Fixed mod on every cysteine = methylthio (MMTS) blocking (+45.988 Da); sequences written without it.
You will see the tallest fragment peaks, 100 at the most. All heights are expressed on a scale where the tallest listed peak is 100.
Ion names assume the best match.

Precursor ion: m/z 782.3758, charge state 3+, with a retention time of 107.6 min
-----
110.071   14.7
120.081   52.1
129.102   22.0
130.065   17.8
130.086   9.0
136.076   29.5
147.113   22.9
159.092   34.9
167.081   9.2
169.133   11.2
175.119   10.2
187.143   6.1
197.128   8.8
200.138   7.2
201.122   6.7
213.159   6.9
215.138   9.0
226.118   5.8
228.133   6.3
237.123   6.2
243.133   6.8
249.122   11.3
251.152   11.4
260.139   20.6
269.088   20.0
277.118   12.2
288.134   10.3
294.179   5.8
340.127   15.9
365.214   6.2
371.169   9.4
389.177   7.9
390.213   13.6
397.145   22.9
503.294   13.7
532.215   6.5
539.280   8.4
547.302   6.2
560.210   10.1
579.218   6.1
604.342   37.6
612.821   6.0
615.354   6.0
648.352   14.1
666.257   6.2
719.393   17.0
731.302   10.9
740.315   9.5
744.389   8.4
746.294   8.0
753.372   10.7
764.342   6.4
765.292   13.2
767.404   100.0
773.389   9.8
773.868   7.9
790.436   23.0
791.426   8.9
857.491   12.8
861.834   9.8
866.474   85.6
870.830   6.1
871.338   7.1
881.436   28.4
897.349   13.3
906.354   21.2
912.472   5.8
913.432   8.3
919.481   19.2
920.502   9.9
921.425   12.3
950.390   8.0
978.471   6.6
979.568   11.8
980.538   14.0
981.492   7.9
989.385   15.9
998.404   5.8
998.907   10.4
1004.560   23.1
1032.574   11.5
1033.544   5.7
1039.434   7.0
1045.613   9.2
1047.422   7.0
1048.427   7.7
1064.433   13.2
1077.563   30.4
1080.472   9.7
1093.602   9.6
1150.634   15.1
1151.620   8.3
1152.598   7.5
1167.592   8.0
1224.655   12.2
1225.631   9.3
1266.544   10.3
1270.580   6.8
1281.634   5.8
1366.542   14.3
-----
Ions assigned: 767.404 = y(6), 866.474 = y(7), 120.081 = imm F, 604.342 = y(5), 159.092 = imm W, 136.076 = imm Y, 1366.542 = b(11), 503.294 = y(4), 390.213 = y(3), 1064.433 = b(8), 277.118 = b(2), 249.122 = a(2), 175.119 = y(1), 1093.602 = y(9), 740.315 = b(12)(2+), 913.432 = y(15)(2+), 746.294 = b(6)-H2O, 950.390 = b(7), 547.302 = y(9)(2+)
Candidate sequences:
- EFKDEDWNMGNIVYTLTNR, high
Formula: C103H153N27O34S
Mass error: +11.2 ppm
Backbone bonds with an ion: 12 of 18
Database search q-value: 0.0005
Taxon: Rattus norvegicus
Measured neutral mass: 2344.106 Da
Stretches of unproven order: E1-F2, K3-D4, E5-W7, M9-G10, T17-N18

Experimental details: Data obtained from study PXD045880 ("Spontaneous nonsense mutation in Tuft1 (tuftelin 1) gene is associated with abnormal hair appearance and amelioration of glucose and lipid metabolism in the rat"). Organism: Rattus norvegicus. The study asks how a spontaneous nonsense mutation in the Tuft1 gene, found in the BXH6 recombinant inbred rat strain, affects glucose and lipid metabolism. Liver proteomes of four wild-type and four Tuft1 mutant BXH6 rats were compared by label-free DDA proteomics. Recorded for this sample: strain: BXH6 recombinant inbred; material: liver; genotype: wild type. Protease for the digest: trypsin. Instrument and fragmentation method: Orbitrap Exploris 480, HCD.